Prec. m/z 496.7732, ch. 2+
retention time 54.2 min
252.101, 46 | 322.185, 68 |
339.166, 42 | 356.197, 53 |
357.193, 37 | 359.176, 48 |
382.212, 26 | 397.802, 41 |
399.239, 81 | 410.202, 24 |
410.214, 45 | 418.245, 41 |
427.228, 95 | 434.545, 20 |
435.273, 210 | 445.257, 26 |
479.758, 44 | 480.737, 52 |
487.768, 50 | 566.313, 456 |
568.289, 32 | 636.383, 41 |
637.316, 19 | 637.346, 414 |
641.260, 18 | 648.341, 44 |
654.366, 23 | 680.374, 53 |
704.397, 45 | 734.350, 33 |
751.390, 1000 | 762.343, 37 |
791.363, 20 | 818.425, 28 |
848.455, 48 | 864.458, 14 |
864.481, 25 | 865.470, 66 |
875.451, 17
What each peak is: {"322.185": "y2 +FR", "435.273": "y3 +L", "566.313": "y4 +M", "637.346": "y5 +A", "751.390": "y6 +N", "864.481": "y7 +L", "356.197": "b4", "427.228": "b5 +A", "818.425": "b8 +MLF", "418.245": "y3-NH3", "339.166": "b4-NH3", "410.202": "b5-NH3", "399.239": "a5", "487.768": "parent-H2O 2+"}
Proposed sequence: GALNAMLFR (99%)
Modifications: none; Precursor mass error: +4.6 ppm; Intensity explained: 74%; Precursor neutral mass: 991.532 Da

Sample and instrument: Source organism: Chlamydomonas reinhardtii. Experimental condition: material: purified mitochondria; extract: immunoprecipitation eluate. The enzyme used for digestion was trypsin. MS instrument: Q Exactive.